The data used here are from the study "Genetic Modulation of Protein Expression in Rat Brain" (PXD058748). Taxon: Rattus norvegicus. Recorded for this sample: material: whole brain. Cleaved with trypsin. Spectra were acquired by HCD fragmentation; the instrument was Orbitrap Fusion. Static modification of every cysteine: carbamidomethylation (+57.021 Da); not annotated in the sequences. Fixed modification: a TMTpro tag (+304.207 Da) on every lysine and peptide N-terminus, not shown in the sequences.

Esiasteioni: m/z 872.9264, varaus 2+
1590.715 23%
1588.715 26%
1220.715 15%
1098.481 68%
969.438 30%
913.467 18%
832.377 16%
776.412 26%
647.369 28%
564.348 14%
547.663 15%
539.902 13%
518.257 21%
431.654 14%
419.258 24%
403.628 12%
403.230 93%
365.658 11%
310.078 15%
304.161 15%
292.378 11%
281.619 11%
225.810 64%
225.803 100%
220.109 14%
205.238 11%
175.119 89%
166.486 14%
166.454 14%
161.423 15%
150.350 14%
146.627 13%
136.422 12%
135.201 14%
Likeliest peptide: NIDEHANEDVER
Probability correct: 0.99
PTMs: only the fixed ones; Calculated mass: 1743.8348 Da; Error: +1.9 ppm; Share of listed intensity explained: 48%; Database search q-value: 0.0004; Order not fixed by the main ion series: I2-D3, A6-E8
Marked peaks:
  175.12 y1
  304.16 y2
  403.23 y3
  419.26 b1
  518.26 y4
  647.37 b3
  776.41 b4
  832.38 y7
  913.47 b5
  969.44 y8
  1098.48 y9